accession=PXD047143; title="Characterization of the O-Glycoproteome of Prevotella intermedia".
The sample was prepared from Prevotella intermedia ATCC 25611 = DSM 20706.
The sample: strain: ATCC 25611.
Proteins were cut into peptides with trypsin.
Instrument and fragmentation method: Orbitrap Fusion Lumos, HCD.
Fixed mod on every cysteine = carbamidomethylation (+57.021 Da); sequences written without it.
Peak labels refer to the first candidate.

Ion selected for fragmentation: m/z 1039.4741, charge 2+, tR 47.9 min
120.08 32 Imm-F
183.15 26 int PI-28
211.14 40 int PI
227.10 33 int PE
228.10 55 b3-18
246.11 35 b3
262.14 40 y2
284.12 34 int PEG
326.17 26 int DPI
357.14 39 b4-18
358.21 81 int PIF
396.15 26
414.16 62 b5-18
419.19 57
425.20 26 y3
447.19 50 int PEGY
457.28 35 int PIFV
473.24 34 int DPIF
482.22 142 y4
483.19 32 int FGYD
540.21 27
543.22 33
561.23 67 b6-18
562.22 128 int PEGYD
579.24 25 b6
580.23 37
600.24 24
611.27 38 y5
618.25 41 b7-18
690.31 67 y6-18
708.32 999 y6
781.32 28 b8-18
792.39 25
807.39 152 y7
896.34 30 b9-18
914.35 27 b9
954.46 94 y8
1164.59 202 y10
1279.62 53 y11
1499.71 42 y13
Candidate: SGTEGFGYDPIFVPEGYDK (99%)
Modifications: none | Share of listed intensity explained: 92% | Backbone bonds with an ion: 11 of 18 | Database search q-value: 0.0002